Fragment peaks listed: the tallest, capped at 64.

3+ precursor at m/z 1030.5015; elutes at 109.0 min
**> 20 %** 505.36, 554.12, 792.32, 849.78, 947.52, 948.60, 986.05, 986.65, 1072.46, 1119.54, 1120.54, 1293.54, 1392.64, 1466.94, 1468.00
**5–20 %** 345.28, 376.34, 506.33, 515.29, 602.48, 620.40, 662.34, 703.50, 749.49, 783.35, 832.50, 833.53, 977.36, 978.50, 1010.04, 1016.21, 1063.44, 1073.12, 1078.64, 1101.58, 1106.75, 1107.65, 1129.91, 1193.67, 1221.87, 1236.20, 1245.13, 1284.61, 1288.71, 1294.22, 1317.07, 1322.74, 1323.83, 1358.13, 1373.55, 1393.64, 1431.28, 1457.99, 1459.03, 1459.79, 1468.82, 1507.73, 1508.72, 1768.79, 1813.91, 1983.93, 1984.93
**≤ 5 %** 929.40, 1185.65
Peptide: (+229.16)-DLGSTEDGDGTDDFLTDK(+229.16)EDEK(+229.16) 99%
Precursor error: +0.3 ppm
Explained intensity: 70%
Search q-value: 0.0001
Protein's organism: Homo sapiens
Measured neutral mass: 3088.483 Da
Order taken from the database: S4-T5, G8-D9, G10-D12, F14-L15
Labelled peaks: 376.34 = y1; 505.36 = y2; 620.40 = y3; 749.49 = y4; 1106.75 = y5; 554.12 = y5(2+); 1221.87 = y6; 1322.74 = y7; 792.32 = y9(2+); 849.78 = y10(2+); 986.05 = y13(2+); 1072.46 = y15(2+); 1129.91 = y16(2+); 1317.07 = y20(2+); 1373.55 = y21(2+); 345.28 = b1; 515.29 = b3; 703.50 = b5; 832.50 = b6; 947.52 = b7; 1119.54 = b9; 1392.64 = b12; 1507.73 = b13; 1983.93 = b17; 1293.54 = b20(2+); 929.40 = b7-18; 1101.58 = b9-18; 506.33 = y2 isotope; 833.53 = b6 isotope; 948.60 = b7 isotope; 1107.65 = y5 isotope; 1120.54 = b9 isotope; 1323.83 = y7 isotope; 1393.64 = b12 isotope; 1508.72 = b13 isotope; 1984.93 = b17 isotope

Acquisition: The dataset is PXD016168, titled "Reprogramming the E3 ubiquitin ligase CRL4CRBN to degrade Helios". The sample analysed here came from Homo sapiens. The sample: run type: fraction series; strain: Jurkat; material: cells; health: T-cell acute lymphoblastic leukemia cell line; time: 4 hours; tmt channels: vehicle (DMSO) x3, ALV1 1 µM, ALV2 1 µM; fraction: 21. Digestion was done with trypsin. Fragmentation by CID; spectra measured on Orbitrap Fusion Lumos. MS2 resolution: low (0.5 m/z tolerance).